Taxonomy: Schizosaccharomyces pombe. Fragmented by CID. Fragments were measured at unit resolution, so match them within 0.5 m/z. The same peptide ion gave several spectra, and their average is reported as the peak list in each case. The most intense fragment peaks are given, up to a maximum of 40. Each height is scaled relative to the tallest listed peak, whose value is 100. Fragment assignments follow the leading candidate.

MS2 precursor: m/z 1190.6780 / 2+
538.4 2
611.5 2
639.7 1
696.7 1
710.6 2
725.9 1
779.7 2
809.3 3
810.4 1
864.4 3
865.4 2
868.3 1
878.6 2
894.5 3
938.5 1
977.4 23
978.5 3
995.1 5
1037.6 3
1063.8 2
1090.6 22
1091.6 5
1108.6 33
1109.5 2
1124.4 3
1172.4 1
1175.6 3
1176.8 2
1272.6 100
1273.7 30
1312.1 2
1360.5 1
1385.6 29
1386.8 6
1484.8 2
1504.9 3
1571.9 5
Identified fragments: 809.3: b8; 810.4: b8 iso1; 878.6: b9-H2O; 977.4: y8 or b10-H2O; 1090.6: b11-H2O; 1091.6: b11-H2O iso1; 1108.6: b11; 1109.5: b11 iso1; 1175.6: y10; 1272.6: y11; 1273.7: y11 iso1; 1385.6: y12; 1504.9: b15; 1571.9: y14
Leading candidate: VAPVSELISVIPPTTPQIYISR (highly likely)
Mods: none; Formula: C110H182N26O32; Calculated monoisotopic mass: 2379.3413 Da; Intensity explained: 84%; Protein match: NAD-dependent histone deacetylase sir2 (sir2, O94640); Location: 378-399